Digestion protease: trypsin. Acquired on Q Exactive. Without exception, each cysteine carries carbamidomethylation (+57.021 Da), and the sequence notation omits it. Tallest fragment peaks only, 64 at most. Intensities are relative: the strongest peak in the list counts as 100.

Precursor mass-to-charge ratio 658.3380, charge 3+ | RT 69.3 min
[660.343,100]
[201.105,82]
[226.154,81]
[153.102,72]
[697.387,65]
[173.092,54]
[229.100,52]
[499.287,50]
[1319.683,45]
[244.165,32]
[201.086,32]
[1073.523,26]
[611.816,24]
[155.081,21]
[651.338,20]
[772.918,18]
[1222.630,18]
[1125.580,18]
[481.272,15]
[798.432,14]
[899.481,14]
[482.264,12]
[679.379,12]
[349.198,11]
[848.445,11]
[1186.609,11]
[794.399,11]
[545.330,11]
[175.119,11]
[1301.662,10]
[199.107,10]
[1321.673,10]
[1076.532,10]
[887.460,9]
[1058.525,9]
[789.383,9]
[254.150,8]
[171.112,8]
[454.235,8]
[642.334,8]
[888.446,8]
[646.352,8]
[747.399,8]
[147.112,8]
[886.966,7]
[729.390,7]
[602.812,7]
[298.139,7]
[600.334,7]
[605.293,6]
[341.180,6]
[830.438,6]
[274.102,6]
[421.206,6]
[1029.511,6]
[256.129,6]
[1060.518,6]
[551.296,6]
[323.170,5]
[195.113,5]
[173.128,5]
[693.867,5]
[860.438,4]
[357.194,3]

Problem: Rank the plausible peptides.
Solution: AEPMPKPPPETTPTPGTPK - 99%

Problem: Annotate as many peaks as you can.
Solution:
660.343,y13++
201.105,internal PM-CO
226.154,y2-H2O+
697.387,y7+
173.092,a2+
229.100,internal PM
499.287,y5+
1319.683,y13+
244.165,y2+
201.086,b2+
611.816,y12++
155.081,internal PG
651.338,y13-H2O++
772.918,y15++
1222.630,y12+
1125.580,y11+
481.272,y5-H2O+
798.432,y8+
899.481,y9+
482.264,y5-NH3+
679.379,y7-H2O+
349.198,y7++
1301.662,y13-H2O+
199.107,internal TP
887.460,y17++ 13C
171.112,internal TP-CO
646.352,internal PKPPPE
147.112,y1+
886.966,y17++
602.812,y12-H2O++
298.139,b3+
600.334,y6+
421.206,internal PPPE
256.129,internal TPG
551.296,internal PMPKP
195.113,internal PP
357.194,internal MPK

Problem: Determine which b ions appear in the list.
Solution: b2 and b3.

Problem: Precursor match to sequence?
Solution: m/z (calc) = 658.3398; error = -2.7 ppm.